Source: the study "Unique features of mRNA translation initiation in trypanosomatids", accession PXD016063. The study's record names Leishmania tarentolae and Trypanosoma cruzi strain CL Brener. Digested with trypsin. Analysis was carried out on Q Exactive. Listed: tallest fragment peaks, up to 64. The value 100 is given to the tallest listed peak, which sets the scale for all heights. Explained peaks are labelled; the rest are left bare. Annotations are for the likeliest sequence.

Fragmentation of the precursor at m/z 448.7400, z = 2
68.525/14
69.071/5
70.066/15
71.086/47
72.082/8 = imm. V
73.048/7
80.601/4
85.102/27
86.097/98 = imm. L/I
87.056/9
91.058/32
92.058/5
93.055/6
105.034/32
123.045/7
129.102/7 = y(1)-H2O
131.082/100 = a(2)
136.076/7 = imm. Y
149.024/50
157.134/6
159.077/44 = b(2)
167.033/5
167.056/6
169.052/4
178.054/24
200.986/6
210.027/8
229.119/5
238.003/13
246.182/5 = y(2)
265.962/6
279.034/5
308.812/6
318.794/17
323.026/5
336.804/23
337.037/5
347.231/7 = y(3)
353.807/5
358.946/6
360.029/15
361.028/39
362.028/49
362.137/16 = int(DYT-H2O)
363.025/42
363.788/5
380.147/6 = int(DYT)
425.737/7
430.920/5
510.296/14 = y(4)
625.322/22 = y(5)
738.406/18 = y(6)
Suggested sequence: SAIDYTVK
Match confidence: 99%
Could also be: none found
Calculated monoisotopic mass: 895.4651 Da; Observed mass: 895.465 Da; Order taken from the database: S1-A2, V7-K8